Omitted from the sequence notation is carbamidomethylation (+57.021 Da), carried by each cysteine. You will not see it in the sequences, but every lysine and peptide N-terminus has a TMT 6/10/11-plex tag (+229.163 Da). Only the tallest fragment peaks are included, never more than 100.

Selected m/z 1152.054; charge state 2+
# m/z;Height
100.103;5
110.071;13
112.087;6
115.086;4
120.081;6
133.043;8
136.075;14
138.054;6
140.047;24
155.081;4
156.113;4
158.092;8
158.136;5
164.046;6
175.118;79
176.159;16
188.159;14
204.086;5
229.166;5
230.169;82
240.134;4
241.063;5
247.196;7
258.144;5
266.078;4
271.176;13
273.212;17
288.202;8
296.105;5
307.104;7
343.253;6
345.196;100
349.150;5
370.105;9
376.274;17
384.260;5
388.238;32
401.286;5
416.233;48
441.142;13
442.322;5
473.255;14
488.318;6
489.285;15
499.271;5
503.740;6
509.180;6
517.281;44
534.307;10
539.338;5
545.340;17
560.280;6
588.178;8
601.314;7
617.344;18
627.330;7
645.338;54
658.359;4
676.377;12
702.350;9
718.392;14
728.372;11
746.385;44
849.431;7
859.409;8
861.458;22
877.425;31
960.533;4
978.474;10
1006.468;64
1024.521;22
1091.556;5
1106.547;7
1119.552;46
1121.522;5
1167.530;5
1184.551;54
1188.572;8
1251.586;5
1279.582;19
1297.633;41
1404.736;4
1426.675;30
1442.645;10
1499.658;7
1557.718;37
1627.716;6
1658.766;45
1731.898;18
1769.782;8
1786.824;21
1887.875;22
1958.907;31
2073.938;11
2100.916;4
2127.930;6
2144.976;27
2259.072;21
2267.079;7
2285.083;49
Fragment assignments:
112.09 immonium R-NH3
133.04 immonium C(cam)
136.08 immonium Y
158.09 y1-NH3
175.12 y1
230.17 whole tag
240.13 internal GSL-H2O
258.14 internal GSL
271.18 y2-NH3
288.20 y2
345.20 b1
349.15 internal YGQ
384.26 y3-NH3
388.24 a2
401.29 y3
416.23 b2
488.32 y4
489.29 a3
499.27 b3-H2O
509.18 internal CYGQ
517.28 b3
545.34 y5
617.34 a4
627.33 b4-H2O
645.34 b4
676.38 y6
718.39 a5
728.37 b5-H2O
746.39 b5
849.43 a6
859.41 b6-H2O
861.46 y8
877.43 b6
978.47 a7
1006.47 b7
1024.52 y9
1091.56 a8
1119.55 b8
1167.53 y10-NH3
1184.55 y10
1251.59 a9
1279.58 b9
1297.63 y11
1426.68 y12
1442.65 b10
1499.66 b11
1557.72 y13
1627.72 b12
1658.77 y14
1769.78 y15-NH3
1786.82 y15
1887.88 y16
1958.91 y17
Suggested sequence: DATQTMEICYGQMGSLLR, very strong
Mods: only the fixed ones
Chemical formula: C93[13C]4H160N25[15N]O32S3
Theoretical neutral mass: 2302.0959 Da
Cleavages seen: 17 of 17
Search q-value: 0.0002
Protein: Cytosolic purine 5'-nucleotidase (NEMVEDRAFT_v1g179376, A7RLG5)
Position in protein: 417-434
Species: Nematostella vectensis
Residues the ladder does not order: none

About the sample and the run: This sample is of Nematostella vectensis origin. The sample: material: decellularized mesoglea (extracellular matrix). For digestion, trypsin was used. For these measurements the instrument was Q Exactive.